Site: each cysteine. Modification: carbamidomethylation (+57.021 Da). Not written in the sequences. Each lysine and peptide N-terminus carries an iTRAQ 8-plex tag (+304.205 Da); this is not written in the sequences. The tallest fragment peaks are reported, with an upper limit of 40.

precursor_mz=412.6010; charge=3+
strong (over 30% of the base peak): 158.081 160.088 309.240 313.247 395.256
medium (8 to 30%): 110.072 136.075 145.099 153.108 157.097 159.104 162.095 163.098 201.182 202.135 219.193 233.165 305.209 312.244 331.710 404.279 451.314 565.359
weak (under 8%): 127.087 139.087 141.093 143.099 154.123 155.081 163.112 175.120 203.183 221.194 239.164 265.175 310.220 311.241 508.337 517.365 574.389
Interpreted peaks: 451.31 [y1 +K]; 508.34 [y2 +G]; 565.36 [y3 +G]; 331.71 [y4++ +P]; 404.28 [b1 +V]; 517.37 [b2 +I]; 574.39 [b3 +G]; 305.21 [whole tag]
Leading candidate: VIGPGGK
Posterior probability: 0.99
Elemental formula: C42[13C]14H98N14[15N]2O14
Precursor mass error: -3.8 ppm
Explained intensity: 20%
Backbone bonds with an ion: 6 of 6
Protein: Putative filamin-A isoform X3 (C7M84_021887, A0A423U897)
Location: 372-378
Organism: Penaeus vannamei
Precursor neutral mass: 1234.781 Da

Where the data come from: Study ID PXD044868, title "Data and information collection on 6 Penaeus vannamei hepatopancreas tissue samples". The sample originates from Penaeus vannamei. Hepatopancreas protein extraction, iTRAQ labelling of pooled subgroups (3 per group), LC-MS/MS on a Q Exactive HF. Experimental condition: material: hepatopancreas; treatment: white spot syndrome virus infection; time: 12 h post infection. The proteins underwent trypsin digestion. Instrument used: Q Exactive HF.